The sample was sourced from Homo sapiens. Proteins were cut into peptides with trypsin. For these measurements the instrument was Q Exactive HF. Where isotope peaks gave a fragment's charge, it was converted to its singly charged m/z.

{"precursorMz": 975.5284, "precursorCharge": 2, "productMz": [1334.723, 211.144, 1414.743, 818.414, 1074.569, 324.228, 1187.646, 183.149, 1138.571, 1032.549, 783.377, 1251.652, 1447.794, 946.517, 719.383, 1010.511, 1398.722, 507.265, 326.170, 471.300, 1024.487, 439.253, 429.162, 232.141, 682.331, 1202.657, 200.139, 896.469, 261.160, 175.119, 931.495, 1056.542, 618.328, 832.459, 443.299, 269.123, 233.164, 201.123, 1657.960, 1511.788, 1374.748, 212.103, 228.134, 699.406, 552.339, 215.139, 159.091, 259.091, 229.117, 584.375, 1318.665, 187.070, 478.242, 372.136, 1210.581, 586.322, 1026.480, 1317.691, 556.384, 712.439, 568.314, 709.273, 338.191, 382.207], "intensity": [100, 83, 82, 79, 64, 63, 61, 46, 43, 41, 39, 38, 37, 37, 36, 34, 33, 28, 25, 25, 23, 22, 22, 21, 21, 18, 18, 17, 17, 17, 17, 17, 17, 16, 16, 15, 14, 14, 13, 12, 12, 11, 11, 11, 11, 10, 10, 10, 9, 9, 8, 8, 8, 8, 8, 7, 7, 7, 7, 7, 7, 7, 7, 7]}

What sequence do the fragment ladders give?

Taking the precursor at m/z 975.5284 with its charge of 2+, we get a neutral mass of 1949.042 Da.

Here is the y series, read from the C-terminus and starting from water plus a proton (19.018):
y1 175.119: +156.101 = R
y2 232.141: +57.022 = G
y4 478.242: +246.101 = a gap, perhaps M(+15.99) + V
y6 682.331: +204.089 = a gap, perhaps F + G
y7 783.377: +101.046 = T
y8 896.469: +113.092 = L/I
y9 1010.511: +114.042 = N
y10 1138.571: +128.060 = Q
y11 1251.652: +113.081 = L/I
y12 1398.722: +147.070 = F
y13 1511.788: +113.066 = L/I
Difference between MH+ and the last y ion: 438.26 = unidentified residues

b series, reading in from the N-terminus, initial value a proton (1.007):
b2 229.117: +228.110 = a gap, perhaps D + L/I, or E + V, or M + P
b3 326.170: +97.053 = P
b4 439.253: +113.083 = L/I
b5 552.339: +113.086 = L/I
b6 699.406: +147.067 = F

So far the sequence reads [228.110]PLLFLQNLT[204.089][246.101]GR, with masses in place of the unread parts. Each L may be isoleucine.

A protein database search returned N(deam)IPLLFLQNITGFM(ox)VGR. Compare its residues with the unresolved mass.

228.110: N(deam)I, 228.111 by calculation
204.089: GF, 204.090 by calculation
246.101: M(ox)V, 246.104 by calculation
Peptide mass: 1949.044 Da (calculated).

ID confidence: very high, 98%
Fragment annotation: 175.119: y1; 201.123: a2; 229.117: b2; 232.141: y2; 324.228: internal IPL; 326.170: b3; 439.253: b4; 478.242: y4; 552.339: b5; 584.375: internal PLLFL; 682.331: y6; 699.406: b6; 712.439: internal PLLFLQ; 719.383: y7-CH4SO; 783.377: y7; 896.469: y8; 1010.511: y9; 1074.569: y10-CH4SO; 1138.571: y10; 1187.646: y11-CH4SO; 1251.652: y11; 1334.723: y12-CH4SO; 1398.722: y12; 1447.794: y13-CH4SO; 1511.788: y13